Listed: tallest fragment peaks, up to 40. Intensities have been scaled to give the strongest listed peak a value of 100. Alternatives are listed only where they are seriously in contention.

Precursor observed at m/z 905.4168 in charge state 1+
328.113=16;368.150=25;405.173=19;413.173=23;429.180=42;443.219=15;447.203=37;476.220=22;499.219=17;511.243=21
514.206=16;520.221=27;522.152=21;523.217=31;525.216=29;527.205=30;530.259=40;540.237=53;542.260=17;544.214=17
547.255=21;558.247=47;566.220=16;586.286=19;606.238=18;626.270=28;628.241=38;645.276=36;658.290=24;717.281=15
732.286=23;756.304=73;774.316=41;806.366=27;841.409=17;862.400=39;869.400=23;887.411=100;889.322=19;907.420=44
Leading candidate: TEAGAQSEL, 98%
Elemental formula: C36H60N10O17
Theoretical neutral mass: 904.4138 Da
Backbone bonds with an ion: 5 of 8
Precursor neutral mass: 904.410 Da
Marked peaks:
328.113=16 <none>;368.150=25 <none>;405.173=19 <none>;413.173=23 <none>;429.180=42 <none>;443.219=15 <none>;447.203=37 <none>;476.220=22 <y_4>;499.219=17 <none>;511.243=21 <none>
514.206=16 <none>;520.221=27 <none>;522.152=21 <none>;523.217=31 <none>;525.216=29 <none>;527.205=30 <none>;530.259=40 <none>;540.237=53 <b_6-H2O>;542.260=17 <none>;544.214=17 <none>
547.255=21 <y_5>;558.247=47 <b_6>;566.220=16 <none>;586.286=19 <y_6-H2O>;606.238=18 <none>;626.270=28 <none>;628.241=38 <b_7-NH3>;645.276=36 <b_7>;658.290=24 <y_7-NH3>;717.281=15 <none>
732.286=23 <none>;756.304=73 <b_8-H2O>;774.316=41 <b_8>;806.366=27 <none>;841.409=17 <none>;862.400=39 <none>;869.400=23 <none>;887.411=100 <precursor-H2O>;889.322=19 <none>;907.420=44 <none>

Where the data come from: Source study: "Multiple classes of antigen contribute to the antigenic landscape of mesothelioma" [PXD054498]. This one is from Homo sapiens. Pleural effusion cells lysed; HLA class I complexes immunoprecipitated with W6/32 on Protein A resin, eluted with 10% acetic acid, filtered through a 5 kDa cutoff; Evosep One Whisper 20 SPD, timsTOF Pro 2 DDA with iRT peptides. Experimental condition: material: pleural effusion cells; clinical group: epithelioid malignant pleural mesothelioma; extract: HLA class I peptides (W6/32 immunoprecipitation). Keep in mind that nobody digested this sample with a protease before measuring it. Note that the instrument was Bruker Daltonics timsTOF series.